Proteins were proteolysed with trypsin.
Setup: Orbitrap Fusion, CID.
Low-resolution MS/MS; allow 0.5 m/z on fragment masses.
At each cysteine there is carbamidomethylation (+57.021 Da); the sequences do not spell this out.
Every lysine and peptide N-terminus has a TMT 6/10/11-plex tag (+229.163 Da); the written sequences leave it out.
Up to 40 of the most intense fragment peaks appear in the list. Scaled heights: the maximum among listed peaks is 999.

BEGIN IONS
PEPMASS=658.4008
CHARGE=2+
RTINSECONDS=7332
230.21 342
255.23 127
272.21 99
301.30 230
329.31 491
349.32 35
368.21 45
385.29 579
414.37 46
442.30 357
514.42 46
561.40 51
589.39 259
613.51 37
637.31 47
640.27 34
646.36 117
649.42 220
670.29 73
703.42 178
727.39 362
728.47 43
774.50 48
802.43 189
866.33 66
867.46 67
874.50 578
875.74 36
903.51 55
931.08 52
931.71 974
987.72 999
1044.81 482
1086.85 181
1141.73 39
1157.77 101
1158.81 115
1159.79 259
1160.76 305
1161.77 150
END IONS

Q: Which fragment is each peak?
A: y2 +PR (272.21); y3 +L (385.29); y4 +E (514.42); y5 +V (613.51); y6 +G (670.29); y7 +G (727.39); y8 +F (874.50); y9 +L (987.72); b1 +V (329.31); b2 +L (442.30); b3 +F (589.39); b4 +G (646.36); b5 +G (703.42); b6 +V (802.43); b7 +E (931.71); b8 +L (1044.81); b9 +P (1141.73); y2-NH3 (255.23); y3-NH3 (368.21); a1 (301.30); a2 (414.37); a3 (561.40); a6 (774.50); a7 (903.51); parent-H2O 2+ (649.42); y7 M+1 (728.47)

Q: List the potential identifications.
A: VLFGGVELPR (99%)